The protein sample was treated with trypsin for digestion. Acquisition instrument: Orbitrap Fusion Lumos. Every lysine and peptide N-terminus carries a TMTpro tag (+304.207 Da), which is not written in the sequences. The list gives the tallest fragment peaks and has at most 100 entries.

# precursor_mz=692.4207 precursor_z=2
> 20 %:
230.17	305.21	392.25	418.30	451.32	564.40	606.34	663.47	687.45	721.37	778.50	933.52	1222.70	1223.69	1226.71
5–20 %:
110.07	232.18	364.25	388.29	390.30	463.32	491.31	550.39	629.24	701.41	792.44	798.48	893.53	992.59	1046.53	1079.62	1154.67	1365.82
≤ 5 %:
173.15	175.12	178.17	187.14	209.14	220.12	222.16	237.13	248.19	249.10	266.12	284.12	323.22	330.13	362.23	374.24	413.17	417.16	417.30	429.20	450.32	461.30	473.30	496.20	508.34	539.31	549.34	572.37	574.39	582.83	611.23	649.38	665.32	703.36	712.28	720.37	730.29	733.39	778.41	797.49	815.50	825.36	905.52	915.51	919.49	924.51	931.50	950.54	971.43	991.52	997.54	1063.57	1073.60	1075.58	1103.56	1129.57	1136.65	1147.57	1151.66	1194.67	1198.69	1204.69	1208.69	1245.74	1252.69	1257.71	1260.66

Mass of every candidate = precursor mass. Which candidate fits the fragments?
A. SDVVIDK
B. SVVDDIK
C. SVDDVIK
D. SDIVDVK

C. Matched b and y ion counts: 6 for A, 7 for B, 11 for C and 5 for D.

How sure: 0.99
Matched peaks:
m/z 305.21: whole tag
m/z 330.13: internal VDD
m/z 364.25: a1
m/z 392.25: b1
m/z 429.20: internal VDDV
m/z 451.32: y1
m/z 463.32: a2
m/z 473.30: b2-H2O
m/z 491.31: b2
m/z 564.40: y2
m/z 606.34: b3
m/z 663.47: y3
m/z 703.36: b4-H2O
m/z 721.37: b4
m/z 778.50: y4
m/z 893.53: y5
m/z 905.52: a6
m/z 915.51: b6-H2O
m/z 933.52: b6
m/z 992.59: y6